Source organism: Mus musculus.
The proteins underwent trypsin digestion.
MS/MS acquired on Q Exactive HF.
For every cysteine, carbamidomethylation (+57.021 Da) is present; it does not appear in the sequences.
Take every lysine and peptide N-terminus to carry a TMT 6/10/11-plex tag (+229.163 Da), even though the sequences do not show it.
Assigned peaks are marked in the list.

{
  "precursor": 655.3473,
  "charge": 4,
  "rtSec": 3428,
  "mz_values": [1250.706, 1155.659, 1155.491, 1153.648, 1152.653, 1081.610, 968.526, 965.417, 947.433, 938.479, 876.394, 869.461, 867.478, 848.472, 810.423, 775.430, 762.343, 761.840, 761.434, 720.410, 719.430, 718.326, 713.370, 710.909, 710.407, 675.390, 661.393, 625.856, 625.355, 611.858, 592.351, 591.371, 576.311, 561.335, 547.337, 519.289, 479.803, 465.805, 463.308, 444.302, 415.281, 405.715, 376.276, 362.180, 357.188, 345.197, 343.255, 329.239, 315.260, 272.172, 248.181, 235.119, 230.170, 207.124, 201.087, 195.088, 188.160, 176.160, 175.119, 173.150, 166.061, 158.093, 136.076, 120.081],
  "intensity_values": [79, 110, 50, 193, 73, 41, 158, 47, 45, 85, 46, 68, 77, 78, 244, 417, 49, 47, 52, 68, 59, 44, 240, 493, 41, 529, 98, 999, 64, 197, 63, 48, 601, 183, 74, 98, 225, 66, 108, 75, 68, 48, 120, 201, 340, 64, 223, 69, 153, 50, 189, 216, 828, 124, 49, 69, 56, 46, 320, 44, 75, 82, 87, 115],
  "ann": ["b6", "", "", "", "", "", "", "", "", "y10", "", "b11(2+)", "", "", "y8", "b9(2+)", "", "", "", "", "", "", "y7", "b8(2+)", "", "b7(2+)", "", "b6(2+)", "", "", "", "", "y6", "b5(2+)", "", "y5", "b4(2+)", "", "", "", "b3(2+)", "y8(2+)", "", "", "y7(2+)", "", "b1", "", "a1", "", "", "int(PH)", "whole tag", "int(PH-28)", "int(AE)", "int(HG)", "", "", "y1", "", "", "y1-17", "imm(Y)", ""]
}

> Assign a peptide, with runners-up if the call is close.
1. IKEEYEVAEMGAPHGSASVR (99%)

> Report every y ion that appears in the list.
y1, y5, y6, y7, y8 and y10.